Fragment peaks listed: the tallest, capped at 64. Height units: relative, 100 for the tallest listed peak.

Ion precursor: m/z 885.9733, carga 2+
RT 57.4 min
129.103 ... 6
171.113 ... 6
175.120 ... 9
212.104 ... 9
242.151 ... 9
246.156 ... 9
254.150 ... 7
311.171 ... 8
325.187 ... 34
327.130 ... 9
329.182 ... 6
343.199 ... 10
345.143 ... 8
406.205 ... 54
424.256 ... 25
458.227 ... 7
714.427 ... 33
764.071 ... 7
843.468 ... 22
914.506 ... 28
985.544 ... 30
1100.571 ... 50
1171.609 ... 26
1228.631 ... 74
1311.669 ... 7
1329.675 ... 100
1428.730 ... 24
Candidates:
1) LGATVTGADAAEGNIAIAR | very strong
Formula: C74H127N23O27; Mass error: +2.7 ppm; Cleavages seen: 13 of 18; Species: Paracoccus denitrificans; Order not fixed by the main ion series: L1-G2, G13-I17
Matched peaks:
  175.120 y(1)
  246.156 y(2)
  714.427 y(7)
  843.468 y(8)
  914.506 y(9)
  985.544 y(10)
  1100.571 y(11)
  1171.609 y(12)
  1228.631 y(13)
  1329.675 y(14)
  171.113 b(2)
  242.151 b(3)
  343.199 b(4)
  1311.669 y(14)-H2O
  325.187 b(4)-H2O
  424.256 b(5)-H2O
  329.182 internal-GATV
  345.143 internal-TGAD

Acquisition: Sample organism: Paracoccus denitrificans PD1222. Sample conditions: strain: PD1222; material: cells; time: mid-exponential phase; extract: SDS lysate, tryptic peptides (SP3). Protein digestion was performed with trypsin. The measurements were made on Q Exactive.